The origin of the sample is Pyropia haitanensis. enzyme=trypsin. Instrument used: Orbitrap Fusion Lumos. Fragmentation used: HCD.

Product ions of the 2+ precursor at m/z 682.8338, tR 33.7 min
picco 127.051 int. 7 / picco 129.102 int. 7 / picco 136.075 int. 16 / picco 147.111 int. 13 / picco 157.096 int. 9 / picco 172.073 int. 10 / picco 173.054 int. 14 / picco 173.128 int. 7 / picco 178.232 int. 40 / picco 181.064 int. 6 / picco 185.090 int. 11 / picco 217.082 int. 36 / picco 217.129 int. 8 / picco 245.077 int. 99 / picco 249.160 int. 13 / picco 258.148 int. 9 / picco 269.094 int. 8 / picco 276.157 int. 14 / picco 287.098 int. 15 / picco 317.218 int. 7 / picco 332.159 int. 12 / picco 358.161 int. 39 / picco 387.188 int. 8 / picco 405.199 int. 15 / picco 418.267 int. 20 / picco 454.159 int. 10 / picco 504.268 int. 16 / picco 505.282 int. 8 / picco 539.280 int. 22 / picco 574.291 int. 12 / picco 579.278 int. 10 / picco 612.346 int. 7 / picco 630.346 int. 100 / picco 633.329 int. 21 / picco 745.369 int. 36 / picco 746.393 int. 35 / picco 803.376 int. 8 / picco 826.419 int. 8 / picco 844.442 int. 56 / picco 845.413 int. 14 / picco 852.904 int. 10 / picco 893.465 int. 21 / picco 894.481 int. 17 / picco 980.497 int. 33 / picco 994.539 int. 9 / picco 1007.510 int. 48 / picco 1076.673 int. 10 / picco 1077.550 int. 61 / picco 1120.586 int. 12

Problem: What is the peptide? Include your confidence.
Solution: DELYVDPDTGLK
Confidence: 0.99
Alternatives: none

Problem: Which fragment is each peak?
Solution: y1 +K = 147.111, y3 +GL = 317.218, y4 +T = 418.267, y6 +PD = 630.346, y7 +D = 745.369, y8 +V = 844.442, y9 +Y = 1007.510, y10 +L = 1120.586, b2 +DE = 245.077, b3 +L = 358.161, y1-H2O = 129.102, y6-H2O = 612.346, y8-H2O = 826.419, a2 = 217.082, int. DTGL = 387.188, immonium Y = 136.075

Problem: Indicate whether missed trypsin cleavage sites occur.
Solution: None were missed.

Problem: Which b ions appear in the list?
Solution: b2 and b3.

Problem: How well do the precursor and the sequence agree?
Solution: Theory gives m/z 682.8326; the error is then +1.7 ppm.